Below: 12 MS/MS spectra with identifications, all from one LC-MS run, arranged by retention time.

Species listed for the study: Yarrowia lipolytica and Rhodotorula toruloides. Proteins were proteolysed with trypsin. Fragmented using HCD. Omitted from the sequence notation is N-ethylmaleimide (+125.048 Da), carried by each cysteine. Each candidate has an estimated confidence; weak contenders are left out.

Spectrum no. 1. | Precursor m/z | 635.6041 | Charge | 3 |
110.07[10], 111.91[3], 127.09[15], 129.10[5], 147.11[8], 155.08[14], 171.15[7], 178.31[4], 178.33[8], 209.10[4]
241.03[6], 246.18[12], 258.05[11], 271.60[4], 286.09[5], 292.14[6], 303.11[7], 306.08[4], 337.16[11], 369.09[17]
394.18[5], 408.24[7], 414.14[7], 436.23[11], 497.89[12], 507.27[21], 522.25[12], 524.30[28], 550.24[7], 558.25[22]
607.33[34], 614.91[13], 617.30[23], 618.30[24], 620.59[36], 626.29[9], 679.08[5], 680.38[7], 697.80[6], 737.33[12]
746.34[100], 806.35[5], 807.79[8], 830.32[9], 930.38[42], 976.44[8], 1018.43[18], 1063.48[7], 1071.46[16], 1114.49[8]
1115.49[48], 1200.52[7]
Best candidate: CGQPGHHSSQCTGEVK
Assignment confidence: near certain, 99%
Not ruled out: n/a
Modifications: only the fixed ones | Molecular formula: C77H117N25O28S2 | Backbone bonds with an ion: 8 of 15 | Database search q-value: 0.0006 | Residues whose order the peaks leave open: C1-G2, G5-H6, S9-E14
Fragment matches: 746.34 (y13^2+); 737.33 (y13-H2O^2+); 246.18 (y2); 497.89 (y13^3+); 110.07 (imm(H)); 830.32 (b14^2+); 147.11 (y1); 976.44 (y8); 1063.48 (y9); 414.14 (b3); 1200.52 (y10); 697.80 (y12^2+); 292.14 (internal-PGH); 286.09 (b2); 129.10 (y1-H2O)

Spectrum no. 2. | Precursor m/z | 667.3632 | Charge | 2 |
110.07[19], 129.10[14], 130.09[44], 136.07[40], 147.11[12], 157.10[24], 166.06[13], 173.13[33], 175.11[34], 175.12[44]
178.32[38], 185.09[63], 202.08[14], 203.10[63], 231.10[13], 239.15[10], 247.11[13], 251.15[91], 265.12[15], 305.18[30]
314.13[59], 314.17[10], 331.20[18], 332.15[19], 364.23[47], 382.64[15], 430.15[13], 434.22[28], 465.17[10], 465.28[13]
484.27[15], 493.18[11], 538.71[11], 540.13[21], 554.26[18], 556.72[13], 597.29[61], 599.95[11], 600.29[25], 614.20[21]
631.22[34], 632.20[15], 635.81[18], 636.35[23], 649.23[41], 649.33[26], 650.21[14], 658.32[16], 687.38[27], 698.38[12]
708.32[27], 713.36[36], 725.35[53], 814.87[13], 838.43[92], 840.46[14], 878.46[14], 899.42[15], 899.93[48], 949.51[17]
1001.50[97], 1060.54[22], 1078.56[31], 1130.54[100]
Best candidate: VREALEAAYGVR
Assignment confidence: very likely, 90%
Not ruled out: n/a
Modifications: none | Molecular formula: C58H96N18O18 | Backbone bonds with an ion: 7 of 11 | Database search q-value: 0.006 | Residues whose order the peaks leave open: V1-R2, L5-E6, Y9-G10
Fragment matches: 175.12 (y1); 136.07 (imm(Y)); 1078.56 (y10); 636.35 (y6); 1060.54 (b10); 949.51 (y9); 840.46 (b8); 878.46 (y8); 698.38 (b6); 239.15 (b2-NH3)

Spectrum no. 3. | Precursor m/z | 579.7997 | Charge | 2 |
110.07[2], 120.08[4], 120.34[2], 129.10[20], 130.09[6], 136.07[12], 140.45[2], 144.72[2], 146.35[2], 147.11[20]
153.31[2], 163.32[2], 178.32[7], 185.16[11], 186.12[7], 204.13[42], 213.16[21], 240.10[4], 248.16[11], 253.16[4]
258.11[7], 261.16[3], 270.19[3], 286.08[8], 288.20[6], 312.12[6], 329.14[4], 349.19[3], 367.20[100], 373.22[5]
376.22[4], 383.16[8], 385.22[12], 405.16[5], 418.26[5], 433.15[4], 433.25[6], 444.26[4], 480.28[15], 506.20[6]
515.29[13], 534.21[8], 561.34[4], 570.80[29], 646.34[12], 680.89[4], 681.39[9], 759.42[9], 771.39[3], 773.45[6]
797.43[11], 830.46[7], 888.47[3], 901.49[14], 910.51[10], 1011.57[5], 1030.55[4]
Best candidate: QEAALMAAPTR
Assignment confidence: near certain, 99%
Not ruled out: n/a
Modifications: none | Molecular formula: C48H83N15O16S | Backbone bonds with an ion: 8 of 10 | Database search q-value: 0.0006 | Residues whose order the peaks leave open: P9-R11
Fragment matches: 570.80 (prec-H2O^2+); 901.49 (y9); 515.29 (y5); 646.34 (y6); 759.42 (y7); 383.16 (b4-NH3); 258.11 (b2); 830.46 (y8); 312.12 (b3-NH3); 373.22 (y3); 240.10 (b2-H2O); 444.26 (y4); 1030.55 (y10); 329.14 (b3)

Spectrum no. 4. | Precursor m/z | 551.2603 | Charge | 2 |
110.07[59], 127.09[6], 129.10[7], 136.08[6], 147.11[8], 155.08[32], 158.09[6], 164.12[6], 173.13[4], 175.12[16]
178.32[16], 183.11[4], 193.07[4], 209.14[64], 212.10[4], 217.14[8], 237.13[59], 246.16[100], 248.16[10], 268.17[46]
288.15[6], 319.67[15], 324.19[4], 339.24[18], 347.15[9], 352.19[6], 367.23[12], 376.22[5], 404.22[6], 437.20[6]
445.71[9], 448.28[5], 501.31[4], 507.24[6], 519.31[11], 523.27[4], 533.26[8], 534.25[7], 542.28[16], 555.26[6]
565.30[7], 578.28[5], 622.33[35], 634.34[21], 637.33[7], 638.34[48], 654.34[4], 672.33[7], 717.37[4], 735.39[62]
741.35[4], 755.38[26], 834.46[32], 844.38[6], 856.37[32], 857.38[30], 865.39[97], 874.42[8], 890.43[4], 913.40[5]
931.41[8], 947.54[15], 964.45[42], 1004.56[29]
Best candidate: HVCLYDAR
Assignment confidence: near certain, 99%
Not ruled out: n/a
Modifications: only the fixed ones | Molecular formula: C48H72N14O14S | Backbone bonds with an ion: 6 of 7 | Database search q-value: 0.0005 | Residues whose order the peaks leave open: Y5-D6
Fragment matches: 246.16 (y2); 865.39 (y6); 209.14 (a2); 110.07 (imm(H)); 237.13 (b2); 964.45 (y7); 856.37 (b6); 175.12 (y1); 637.33 (y5); 136.08 (imm(Y)); 158.09 (y1-NH3); 578.28 (b4)

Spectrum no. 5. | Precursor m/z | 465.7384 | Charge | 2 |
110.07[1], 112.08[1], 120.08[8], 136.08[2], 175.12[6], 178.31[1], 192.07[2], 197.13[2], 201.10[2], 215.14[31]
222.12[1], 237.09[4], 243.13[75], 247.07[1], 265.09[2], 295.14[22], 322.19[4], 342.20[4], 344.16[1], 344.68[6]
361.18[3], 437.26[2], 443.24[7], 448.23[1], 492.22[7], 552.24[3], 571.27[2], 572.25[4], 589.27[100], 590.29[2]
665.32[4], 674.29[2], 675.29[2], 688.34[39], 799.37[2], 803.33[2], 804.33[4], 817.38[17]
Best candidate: IEVPMGER
Assignment confidence: near certain, 99%
Not ruled out: n/a
Modifications: none | Molecular formula: C39H67N11O13S | Backbone bonds with an ion: 6 of 7 | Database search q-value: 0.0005 | Residues whose order the peaks leave open: G6-E7
Fragment matches: 589.27 (y5); 243.13 (b2); 688.34 (y6); 215.14 (a2); 295.14 (y5^2+); 817.38 (y7); 492.22 (y4); 175.12 (y1); 344.68 (y6^2+); 342.20 (b3); 572.25 (y5-NH3); 361.18 (y3); 197.13 (internal-VP); 571.27 (y5-H2O); 799.37 (y7-H2O); 344.16 (y3-NH3)

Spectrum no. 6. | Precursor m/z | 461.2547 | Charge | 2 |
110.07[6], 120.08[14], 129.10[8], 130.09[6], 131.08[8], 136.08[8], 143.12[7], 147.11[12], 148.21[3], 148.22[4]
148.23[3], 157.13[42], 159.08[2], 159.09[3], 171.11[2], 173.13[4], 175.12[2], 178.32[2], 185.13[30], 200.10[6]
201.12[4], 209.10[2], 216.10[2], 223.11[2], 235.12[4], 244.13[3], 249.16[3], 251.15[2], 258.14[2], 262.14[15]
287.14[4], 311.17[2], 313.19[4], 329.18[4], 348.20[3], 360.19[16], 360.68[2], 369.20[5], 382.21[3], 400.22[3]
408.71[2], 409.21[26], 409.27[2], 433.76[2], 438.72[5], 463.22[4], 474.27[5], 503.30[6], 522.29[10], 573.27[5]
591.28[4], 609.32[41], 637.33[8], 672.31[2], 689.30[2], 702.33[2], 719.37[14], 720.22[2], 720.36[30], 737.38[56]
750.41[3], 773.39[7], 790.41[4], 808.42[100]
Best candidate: IAQSLFDK
Assignment confidence: near certain, 99%
Not ruled out: n/a
Modifications: none | Molecular formula: C42H68N10O13 | Backbone bonds with an ion: 7 of 7 | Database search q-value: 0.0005 | Residues whose order the peaks leave open: none
Fragment matches: 808.42 (y7); 737.38 (y6); 157.13 (a2); 609.32 (y5); 185.13 (b2); 720.36 (y6-NH3); 409.21 (y3); 360.19 (y6-H2O^2+); 262.14 (y2); 719.37 (y6-H2O); 120.08 (imm(F)); 147.11 (y1); 522.29 (y4); 129.10 (y1-H2O); 200.10 (internal-AQ); 130.09 (y1-NH3); 369.20 (y6^2+); 287.14 (internal-AQS); 173.13 (internal-SL-CO); 313.19 (b3); 201.12 (internal-SL); 329.18 (internal-QSL); 790.41 (y7-H2O); 463.22 (internal-SLFD); 382.21 (b4-H2O); 400.22 (b4); 244.13 (y2-H2O); 216.10 (internal-QS); 360.68 (y6-NH3^2+); 311.17 (internal-QSL-H2O)

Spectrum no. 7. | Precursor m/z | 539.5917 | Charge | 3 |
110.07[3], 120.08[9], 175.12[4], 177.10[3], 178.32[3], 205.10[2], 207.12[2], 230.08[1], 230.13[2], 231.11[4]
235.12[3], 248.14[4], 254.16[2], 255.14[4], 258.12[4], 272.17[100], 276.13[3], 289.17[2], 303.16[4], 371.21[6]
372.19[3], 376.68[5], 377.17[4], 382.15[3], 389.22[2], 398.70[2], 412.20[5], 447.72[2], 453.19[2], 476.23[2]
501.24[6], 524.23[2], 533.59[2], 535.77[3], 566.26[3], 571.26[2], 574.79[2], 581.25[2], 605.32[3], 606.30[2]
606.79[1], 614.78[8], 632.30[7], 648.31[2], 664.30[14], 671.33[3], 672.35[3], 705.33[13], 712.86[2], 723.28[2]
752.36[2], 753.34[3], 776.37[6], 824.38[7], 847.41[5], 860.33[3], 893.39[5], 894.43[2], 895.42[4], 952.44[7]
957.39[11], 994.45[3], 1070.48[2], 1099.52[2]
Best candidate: QFLPHM[Oxidation]AAGFNDPR
Assignment confidence: near certain, 99%
Not ruled out: n/a
Modifications: oxidation on M6 | Molecular formula: C72H105N21O20S | Backbone bonds with an ion: 11 of 13 | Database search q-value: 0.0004 | Residues whose order the peaks leave open: Q1-F2, N11-D12
Fragment matches: 272.17 (y2); 664.30 (b12-H2O^2+); 705.33 (y6); 120.08 (imm(F)); 614.78 (y11^2+); 824.38 (b7-NH3); 952.44 (b9-NH3); 501.24 (y4); 371.21 (b3-H2O); 776.37 (y7); 376.68 (b6-H2O^2+); 847.41 (y8); 412.20 (b7-H2O^2+); 895.42 (b8-NH3); 248.14 (a2); 303.16 (b5-H2O^2+); 175.12 (y1); 377.17 (b6-NH3^2+); 258.12 (b2-H2O); 255.14 (y2-NH3); 382.15 (internal-PHM[Oxidation]); 753.34 (b6-NH3); 566.26 (y10^2+); 605.32 (b5-H2O); 372.19 (b3-NH3); 177.10 (internal-GF-CO); 110.07 (imm(H)); 235.12 (internal-PH); 671.33 (y12^2+); 276.13 (b2); 994.45 (y9); 447.72 (b8-H2O^2+); 476.23 (b9-H2O^2+); 533.59 (prec-H2O^3+); 648.31 (y5); 453.19 (internal-PHM[Oxidation]A); 581.25 (internal-PHM[Oxidation]AAG); 894.43 (b8-H2O); 606.30 (b5-NH3); 389.22 (b3); 205.10 (internal-GF); 207.12 (internal-PH-CO); 752.36 (b6-H2O); 1099.52 (b10-NH3); 230.08 (internal-ND); 606.79 (b11-H2O^2+)

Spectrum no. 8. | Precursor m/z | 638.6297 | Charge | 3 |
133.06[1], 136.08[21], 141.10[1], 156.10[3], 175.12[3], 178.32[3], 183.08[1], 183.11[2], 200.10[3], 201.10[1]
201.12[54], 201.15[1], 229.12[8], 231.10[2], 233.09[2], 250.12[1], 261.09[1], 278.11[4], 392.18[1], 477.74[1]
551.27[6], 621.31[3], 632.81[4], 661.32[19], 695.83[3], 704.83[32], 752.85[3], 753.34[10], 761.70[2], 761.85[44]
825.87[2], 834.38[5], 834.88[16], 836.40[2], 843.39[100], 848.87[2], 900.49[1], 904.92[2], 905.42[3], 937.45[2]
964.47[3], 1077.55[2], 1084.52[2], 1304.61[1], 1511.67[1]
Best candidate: DIYNSGYFTSQSGYRR
Assignment confidence: near certain, 99%
Not ruled out: n/a
Modifications: none | Molecular formula: C84H120N24O28 | Backbone bonds with an ion: 8 of 15 | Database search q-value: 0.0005 | Residues whose order the peaks leave open: D1-I2, T9-R15
Fragment matches: 843.39 (y14^2+); 201.12 (a2); 761.85 (y13^2+); 704.83 (y12^2+); 136.08 (imm(Y)); 661.32 (y11^2+); 834.88 (y14-NH3^2+); 753.34 (y13-NH3^2+); 229.12 (b2); 551.27 (y9^2+); 834.38 (y14-H2O^2+); 632.81 (y10^2+); 278.11 (internal-YN); 752.85 (y13-H2O^2+); 175.12 (y1); 621.31 (y5-NH3); 695.83 (y12-H2O^2+); 937.45 (y8-NH3); 1084.52 (y9-NH3); 836.40 (y7-NH3); 477.74 (y8^2+); 392.18 (b3); 1304.61 (y11-NH3); 250.12 (internal-YN-CO)

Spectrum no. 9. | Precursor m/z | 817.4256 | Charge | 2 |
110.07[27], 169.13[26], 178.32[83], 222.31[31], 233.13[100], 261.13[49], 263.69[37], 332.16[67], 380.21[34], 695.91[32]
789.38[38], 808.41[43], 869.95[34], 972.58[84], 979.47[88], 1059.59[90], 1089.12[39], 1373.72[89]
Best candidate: M[Oxidation]IAQDSPATVVITGSK
Assignment confidence: very likely, 90%
Not ruled out: n/a
Modifications: oxidation on M1 | Molecular formula: C69H120N18O25S | Backbone bonds with an ion: 4 of 15 | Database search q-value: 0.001 | Residues whose order the peaks leave open: M1-I2, Q4-D5, P7-K16
Fragment matches: 233.13 (a2); 1059.59 (y11); 1373.72 (y14); 972.58 (y10); 332.16 (b3); 261.13 (b2); 808.41 (prec-H2O^2+)

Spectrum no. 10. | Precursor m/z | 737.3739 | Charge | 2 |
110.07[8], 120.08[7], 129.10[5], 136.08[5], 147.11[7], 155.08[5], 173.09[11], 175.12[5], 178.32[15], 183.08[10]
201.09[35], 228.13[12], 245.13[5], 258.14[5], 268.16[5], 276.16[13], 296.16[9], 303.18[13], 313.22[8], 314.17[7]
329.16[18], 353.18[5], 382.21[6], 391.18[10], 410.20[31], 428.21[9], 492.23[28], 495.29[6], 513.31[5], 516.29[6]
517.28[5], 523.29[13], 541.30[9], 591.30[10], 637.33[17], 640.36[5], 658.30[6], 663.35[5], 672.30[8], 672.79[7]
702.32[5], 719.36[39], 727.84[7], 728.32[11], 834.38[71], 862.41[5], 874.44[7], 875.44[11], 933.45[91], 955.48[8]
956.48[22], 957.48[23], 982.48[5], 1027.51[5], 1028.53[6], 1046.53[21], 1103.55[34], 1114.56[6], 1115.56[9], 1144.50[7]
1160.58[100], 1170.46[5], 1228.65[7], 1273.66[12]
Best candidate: EALGGLVDQVTDEK
Assignment confidence: near certain, 99%
Not ruled out: n/a
Modifications: none | Molecular formula: C62H104N16O25 | Backbone bonds with an ion: 12 of 13 | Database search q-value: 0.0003 | Residues whose order the peaks leave open: E1-A2
Fragment matches: 1160.58 (y11); 933.45 (y8); 834.38 (y7); 719.36 (y6); 201.09 (b2); 1103.55 (y10); 410.20 (b5-H2O); 492.23 (y4); 1046.53 (y9); 637.33 (y12^2+); 523.29 (b6-H2O); 276.16 (y2); 1273.66 (y12); 228.13 (internal-QV); 173.09 (a2); 391.18 (y3); 591.30 (y5); 183.08 (b2-H2O); 428.21 (b5); 296.16 (b3-H2O); 541.30 (b6); 147.11 (y1); 314.17 (b3); 1028.53 (y9-H2O); 702.32 (y6-NH3); 129.10 (y1-H2O); 353.18 (b4-H2O); 640.36 (b7); 258.14 (y2-H2O)

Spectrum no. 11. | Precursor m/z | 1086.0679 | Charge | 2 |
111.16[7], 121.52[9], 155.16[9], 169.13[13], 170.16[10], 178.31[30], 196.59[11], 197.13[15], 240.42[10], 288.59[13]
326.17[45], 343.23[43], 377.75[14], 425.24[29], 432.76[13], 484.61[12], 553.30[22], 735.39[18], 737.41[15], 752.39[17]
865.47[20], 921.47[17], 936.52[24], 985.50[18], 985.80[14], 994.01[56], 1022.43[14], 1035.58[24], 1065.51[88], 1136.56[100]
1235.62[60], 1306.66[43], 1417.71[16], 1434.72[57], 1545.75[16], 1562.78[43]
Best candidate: ALPVEVQQAVAGSDAYTQPVK
Assignment confidence: near certain, 99%
Not ruled out: n/a
Modifications: none | Molecular formula: C96H155N25O32 | Backbone bonds with an ion: 10 of 20 | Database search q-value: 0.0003 | Residues whose order the peaks leave open: A1-L2, P3-V6, G12-S13, D14-A15, Y16-Q18, P19-K21
Fragment matches: 1136.56 (y11); 1065.51 (y10); 1235.62 (y12); 1434.72 (y14); 994.01 (y19^2+); 326.17 (internal-PVE); 1306.66 (y13); 1562.78 (y15); 343.23 (y3); 425.24 (internal-PVEV); 936.52 (b9); 1035.58 (b10); 553.30 (internal-PVEVQ); 865.47 (b8); 735.39 (y6); 985.50 (y19-NH3^2+); 921.47 (y8); 1545.75 (y15-NH3); 1417.71 (y14-NH3); 197.13 (internal-PV); 737.41 (b7); 169.13 (internal-PV-CO)

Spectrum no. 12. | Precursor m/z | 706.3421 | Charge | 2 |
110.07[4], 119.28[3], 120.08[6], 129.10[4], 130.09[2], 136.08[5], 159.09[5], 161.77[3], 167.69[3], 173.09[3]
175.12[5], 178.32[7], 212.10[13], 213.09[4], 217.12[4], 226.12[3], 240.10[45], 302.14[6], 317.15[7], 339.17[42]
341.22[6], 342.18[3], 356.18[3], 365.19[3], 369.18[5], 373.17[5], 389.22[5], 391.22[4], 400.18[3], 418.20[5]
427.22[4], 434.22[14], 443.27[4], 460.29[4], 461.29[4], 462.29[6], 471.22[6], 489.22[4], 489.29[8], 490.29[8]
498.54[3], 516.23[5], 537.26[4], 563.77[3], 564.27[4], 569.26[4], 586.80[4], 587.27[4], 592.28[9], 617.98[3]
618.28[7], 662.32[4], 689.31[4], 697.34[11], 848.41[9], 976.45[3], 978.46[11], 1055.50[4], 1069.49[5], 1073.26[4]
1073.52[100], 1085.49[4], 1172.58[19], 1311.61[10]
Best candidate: [Gln->pyro-Glu]-QNIPQMIQWDR
Assignment confidence: very likely, 85%
Not ruled out: something unlisted (long shot, 15%)
Modifications: cyclisation to pyroglutamate on the N-terminus | Molecular formula: C62H94N18O18S | Backbone bonds with an ion: 4 of 10 | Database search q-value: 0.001 | Residues whose order the peaks leave open: Q1-I3, M6-D10
Fragment matches: 1073.52 (y8); 339.17 (b3); 697.34 (prec-H2O^2+); 848.41 (y6); 159.09 (imm(W)); 175.12 (y1); 537.26 (y8^2+); 1055.50 (y8-H2O); 564.27 (b5); 976.45 (y7)